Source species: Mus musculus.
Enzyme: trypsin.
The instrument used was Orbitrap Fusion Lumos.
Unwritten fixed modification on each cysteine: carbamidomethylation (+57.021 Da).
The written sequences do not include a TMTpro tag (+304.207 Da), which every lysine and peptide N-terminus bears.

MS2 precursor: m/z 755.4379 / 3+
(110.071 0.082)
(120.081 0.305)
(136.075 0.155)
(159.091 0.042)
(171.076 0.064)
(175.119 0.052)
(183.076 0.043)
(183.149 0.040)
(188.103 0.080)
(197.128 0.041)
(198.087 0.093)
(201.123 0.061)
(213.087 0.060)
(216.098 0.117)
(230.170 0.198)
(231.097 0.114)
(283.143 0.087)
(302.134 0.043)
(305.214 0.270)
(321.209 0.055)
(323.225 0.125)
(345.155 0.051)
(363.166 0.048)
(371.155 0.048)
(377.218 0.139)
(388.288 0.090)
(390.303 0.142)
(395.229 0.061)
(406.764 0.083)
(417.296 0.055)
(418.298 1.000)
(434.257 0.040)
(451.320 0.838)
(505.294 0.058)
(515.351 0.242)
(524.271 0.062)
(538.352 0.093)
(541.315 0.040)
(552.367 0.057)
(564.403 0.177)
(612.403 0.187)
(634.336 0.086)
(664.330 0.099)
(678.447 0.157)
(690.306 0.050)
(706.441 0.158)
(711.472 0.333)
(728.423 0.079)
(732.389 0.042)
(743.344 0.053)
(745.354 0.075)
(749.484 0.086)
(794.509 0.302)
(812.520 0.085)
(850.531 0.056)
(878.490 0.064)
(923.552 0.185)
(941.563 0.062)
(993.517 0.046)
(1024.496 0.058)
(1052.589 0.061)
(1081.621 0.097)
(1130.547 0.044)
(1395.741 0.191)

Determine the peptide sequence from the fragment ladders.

From precursor m/z 755.4379 and charge 3+, the neutral mass comes to 2263.292 Da.

y series, read from the C-terminus, beginning at water plus a proton (19.018):
y1 451.320: +432.302 = K(+304.21)
y2 564.403: +113.083 = L/I
y3 678.447: +114.044 = N
y4 749.484: +71.037 = A
y5 850.531: +101.047 = T
y7 1052.589: +202.058 = a gap (could be A + M, or D + S, in either order)
Spacing between the final y ion and MH+: 1211.71 = a stretch that the mass alone does not identify

b ladder as read from the N-terminus, with a proton (1.007) as the base:
b1 418.298: +417.291 = L/I with the terminal +304.21
b2 515.351: +97.053 = P
b3 612.403: +97.052 = P
b4 711.472: +99.069 = V
b5 812.520: +101.048 = T
b6 941.563: +129.043 = E

b 941.563 plus y 1052.589 differs from the neutral mass plus two protons by 271.15 = a stretch that the mass alone does not identify

That gives LPPVTE<gap 271.15><gap 202.058>TANLK; these steps do not settle the rest. Each L may be isoleucine.

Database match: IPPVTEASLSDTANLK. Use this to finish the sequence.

Gap 271.15 -> ASL (271.153)
Gap 202.058 -> SD (202.059)
Total: 2263.292 Da calculated, 2263.292 Da from the precursor.

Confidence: 0.99
Explained peaks: int PV at 197.128; int VT at 201.123; int TE-18 at 213.087; int TE at 231.097; int TEA at 302.134; cleaved tag at 305.214; a1 at 390.303; int PPVT at 395.229; b1 at 418.298; y1 at 451.320; b2 at 515.351; int PPVTE at 524.271; y2 at 564.403; b3 at 612.403; y3 at 678.447; b4 at 711.472; y4 at 749.484; b5-18 at 794.509; b5 at 812.520; y5 at 850.531; b6-18 at 923.552; b6 at 941.563; y7 at 1052.589; b8-18 at 1081.621